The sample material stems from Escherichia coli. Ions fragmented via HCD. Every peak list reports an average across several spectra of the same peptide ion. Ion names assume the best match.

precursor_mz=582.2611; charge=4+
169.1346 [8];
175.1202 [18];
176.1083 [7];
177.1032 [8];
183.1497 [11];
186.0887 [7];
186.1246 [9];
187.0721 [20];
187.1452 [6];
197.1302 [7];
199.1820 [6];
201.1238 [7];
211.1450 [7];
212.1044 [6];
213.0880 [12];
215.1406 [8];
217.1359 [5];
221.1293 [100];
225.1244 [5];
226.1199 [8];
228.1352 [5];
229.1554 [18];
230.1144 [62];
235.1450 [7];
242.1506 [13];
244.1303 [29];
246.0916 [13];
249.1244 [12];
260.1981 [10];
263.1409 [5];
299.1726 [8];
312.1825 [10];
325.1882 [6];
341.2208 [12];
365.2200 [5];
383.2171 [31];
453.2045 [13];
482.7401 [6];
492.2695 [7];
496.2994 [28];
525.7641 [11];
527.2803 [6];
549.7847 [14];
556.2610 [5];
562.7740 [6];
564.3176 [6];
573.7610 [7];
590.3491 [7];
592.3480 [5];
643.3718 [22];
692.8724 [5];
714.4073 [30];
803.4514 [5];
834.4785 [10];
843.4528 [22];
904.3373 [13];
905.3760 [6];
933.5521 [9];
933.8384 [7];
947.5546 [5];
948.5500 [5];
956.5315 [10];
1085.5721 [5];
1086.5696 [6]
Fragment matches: {"175.1202": "y1", "221.1293": "a2", "249.1244": "b2", "312.1825": "y2", "383.2171": "y3", "496.2994": "y4", "643.3718": "y5", "714.4073": "y6", "843.4528": "y7", "956.5315": "y8", "1085.5721": "y9", "1086.5696": "y9 isotope"}
Plausible peptides:
1. TFGEAAC[Glutathione]QQELEAFLAHR (prob. 99%)
Calculated mass: 2325.0154 Da
Share of listed intensity explained: 37%
Backbone bonds with an ion: 10 of 17